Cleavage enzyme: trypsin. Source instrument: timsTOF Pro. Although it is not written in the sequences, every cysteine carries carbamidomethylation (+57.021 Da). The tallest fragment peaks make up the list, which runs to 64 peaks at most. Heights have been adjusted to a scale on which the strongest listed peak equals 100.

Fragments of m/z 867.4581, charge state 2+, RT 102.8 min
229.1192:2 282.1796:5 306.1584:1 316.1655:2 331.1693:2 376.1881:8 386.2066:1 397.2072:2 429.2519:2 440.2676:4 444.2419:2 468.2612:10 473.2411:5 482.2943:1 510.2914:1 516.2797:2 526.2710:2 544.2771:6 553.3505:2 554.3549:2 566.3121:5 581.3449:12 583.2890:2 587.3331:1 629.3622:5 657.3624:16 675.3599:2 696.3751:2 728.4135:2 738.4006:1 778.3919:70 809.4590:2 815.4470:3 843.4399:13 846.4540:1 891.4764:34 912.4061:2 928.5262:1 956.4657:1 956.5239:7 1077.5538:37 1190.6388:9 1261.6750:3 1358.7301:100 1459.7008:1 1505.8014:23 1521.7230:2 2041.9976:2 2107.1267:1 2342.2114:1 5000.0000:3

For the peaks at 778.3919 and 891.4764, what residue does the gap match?
Observed difference: 113.0845. Matching residue: leucine or isoleucine (L/I). Residue mass: 113.0841.

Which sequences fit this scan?
DLFPALWIPDLFMR
Estimated confidence: high

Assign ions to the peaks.
1358.7301 y11 | 778.3919 y6 | 1077.5538 y8 | 891.4764 y7 | 1505.8014 y12 | 657.3624 b6 | 843.4399 b7 | 581.3449 internal-PALWI | 468.2612 internal-PALW | 1190.6388 y9 | 376.1881 b3 | 956.5239 b8 | 544.2771 b5 | 282.1796 internal-PAL | 629.3622 a6 | 473.2411 b4 | 566.3121 y4 | 1261.6750 y10 | 815.4470 a7 | 516.2797 a5 | 229.1192 b2 | 526.2710 b5-18 | 429.2519 internal-LFPA | 316.1655 internal-FPA | 928.5262 a8 | 306.1584 y2

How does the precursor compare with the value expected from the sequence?
Calculated m/z: 867.4578; error: +0.3 ppm.

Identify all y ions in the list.
y2, y4, y6, y7, y8, y9, y10, y11 and y12.